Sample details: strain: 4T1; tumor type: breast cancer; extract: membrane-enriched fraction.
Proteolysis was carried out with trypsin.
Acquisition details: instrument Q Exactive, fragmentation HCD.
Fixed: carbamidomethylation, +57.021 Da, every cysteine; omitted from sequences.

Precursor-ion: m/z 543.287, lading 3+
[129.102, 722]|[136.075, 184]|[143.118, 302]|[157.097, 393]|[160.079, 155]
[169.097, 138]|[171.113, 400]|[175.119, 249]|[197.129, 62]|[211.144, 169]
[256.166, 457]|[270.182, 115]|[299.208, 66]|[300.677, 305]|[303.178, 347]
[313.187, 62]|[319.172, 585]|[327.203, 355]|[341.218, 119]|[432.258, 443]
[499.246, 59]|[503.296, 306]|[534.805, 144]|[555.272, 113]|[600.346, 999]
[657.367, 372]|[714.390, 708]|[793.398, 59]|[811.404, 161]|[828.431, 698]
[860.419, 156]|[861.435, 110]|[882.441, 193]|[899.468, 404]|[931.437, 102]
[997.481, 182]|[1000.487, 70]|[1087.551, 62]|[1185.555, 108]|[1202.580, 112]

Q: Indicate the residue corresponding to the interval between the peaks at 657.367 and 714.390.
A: Here the gap is 57.023, a match for glycine (G) with its residue mass of 57.021.

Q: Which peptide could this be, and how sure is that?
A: GVVAVDSTANGGPALGSR
Confidence: very high

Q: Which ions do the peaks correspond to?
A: 175.12 y_1 +R; 319.17 y_3 +GS; 432.26 y_4 +L; 503.30 y_5 +A; 600.35 y_6 +P; 300.68 y_6^2; 657.37 y_7 +G; 714.39 y_8 +G; 828.43 y_9 +N; 899.47 y_10 +A; 1087.55 y_12 +ST; 1202.58 y_13 +D; 157.10 b_2 +GV; 256.17 b_3 +V; 327.20 b_4 +A; 811.40 y_9-NH3; 882.44 y_10-NH3; 1185.56 y_13-NH3; 129.10 a_2; 299.21 a_4; 143.12 int(VA-CO); 169.10 int(PA); 171.11 int(VA); 270.18 int(VVA)

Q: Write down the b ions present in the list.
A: b2, b3 and b4.

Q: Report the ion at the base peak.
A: The peak at m/z 600.346 belongs to y_6, i.e. the last 6 residues (PALGSR), charge 1+.